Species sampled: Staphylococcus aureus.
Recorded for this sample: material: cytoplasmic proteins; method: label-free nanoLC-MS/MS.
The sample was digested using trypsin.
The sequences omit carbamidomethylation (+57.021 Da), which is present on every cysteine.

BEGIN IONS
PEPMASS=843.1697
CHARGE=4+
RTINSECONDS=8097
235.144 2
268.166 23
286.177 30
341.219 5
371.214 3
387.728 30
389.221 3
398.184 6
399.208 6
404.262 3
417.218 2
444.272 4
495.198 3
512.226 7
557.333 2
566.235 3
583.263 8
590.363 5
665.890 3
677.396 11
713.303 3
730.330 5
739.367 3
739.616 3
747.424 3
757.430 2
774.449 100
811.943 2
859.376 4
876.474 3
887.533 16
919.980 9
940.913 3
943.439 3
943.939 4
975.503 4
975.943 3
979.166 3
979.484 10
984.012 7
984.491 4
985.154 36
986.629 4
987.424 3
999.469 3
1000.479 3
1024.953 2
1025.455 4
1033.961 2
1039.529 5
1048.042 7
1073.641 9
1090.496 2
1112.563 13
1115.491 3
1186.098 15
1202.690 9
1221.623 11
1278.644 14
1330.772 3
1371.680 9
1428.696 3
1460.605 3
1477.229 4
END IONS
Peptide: VVSMPNWNAFEQQSEEYKESVIPSSVTKR
Est. probability: 0.99
Competing matches: -
PTMs: none
Monoisotopic mass: 3368.6347 Da
Mass error: +4.4 ppm
Intensity explained: 84%
Bonds covered: 22 of 28
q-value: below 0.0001
Observed mass: 3368.650 Da
Order not fixed by the main ion series: V1-S3, S20-V21, S25-V26, T27-R29
Peak labels: 774.45 (y7+); 985.15 (y25+++); 286.18 (b3+); 387.73 (y7++); 268.17 (b3-H2O+); 887.53 (y8+); 1186.10 (y20++); 1278.64 (y22++); 1112.56 (y19++); 1221.62 (y21++); 677.40 (y6+); 1371.68 (y23++); 919.98 (y16++); 1202.69 (y11+); 1073.64 (y10+); 583.26 (int PNWNA); 512.23 (int PNWN); 1048.04 (y18++); 984.01 (y17++); 398.18 (int PNW); 399.21 (b4-H2O+); 590.36 (y5+); 1039.53 (y18-NH3++); 730.33 (int PNWNAF); 975.50 (y17-NH3++); 1477.23 (y25++); 444.27 (y8++); 876.47 (y15++); 1428.70 (y24++); 747.42 (y13++); 404.26 (y3+); 665.89 (y12++); 1000.48 (b9+ isotope); 389.22 (a4+); 999.47 (b9+); 1330.77 (y12+); 811.94 (y14++); 417.22 (b4+); 757.43 (y7-NH3+)